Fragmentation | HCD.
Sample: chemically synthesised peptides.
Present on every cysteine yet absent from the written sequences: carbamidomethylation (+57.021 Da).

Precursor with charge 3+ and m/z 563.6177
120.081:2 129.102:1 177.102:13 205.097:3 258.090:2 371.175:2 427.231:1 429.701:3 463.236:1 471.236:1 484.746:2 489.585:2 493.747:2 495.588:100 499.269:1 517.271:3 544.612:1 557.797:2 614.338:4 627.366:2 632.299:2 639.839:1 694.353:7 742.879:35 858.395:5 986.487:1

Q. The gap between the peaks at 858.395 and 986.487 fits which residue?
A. The observed gap, 128.092, agrees with the residue mass of lysine (K), 128.095.

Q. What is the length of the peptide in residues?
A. A total of 15 residues.

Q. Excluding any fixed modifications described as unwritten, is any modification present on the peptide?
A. The answer is no.

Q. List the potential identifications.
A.
- GFPCLKKPEDSSAPR	99%

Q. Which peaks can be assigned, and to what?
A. y_13+++ = 495.588, y_13++ = 742.879, a_2+ = 177.102, y_12++ = 694.353, y_8+ = 858.395, y_11++ = 614.338, b_2+ = 205.097, y_8++ = 429.701, y_5+ = 517.271, int(PC) = 258.090, y_9++ = 493.747, imm(F) = 120.081, y_6+ = 632.299, y_9-H2O++ = 484.746, y_10++ = 557.797, int(PCLKK) = 627.366, int(PCL) = 371.175, int(PCLK) = 499.269, y_14+++ = 544.612, y_12+++ = 463.236, y_9+ = 986.487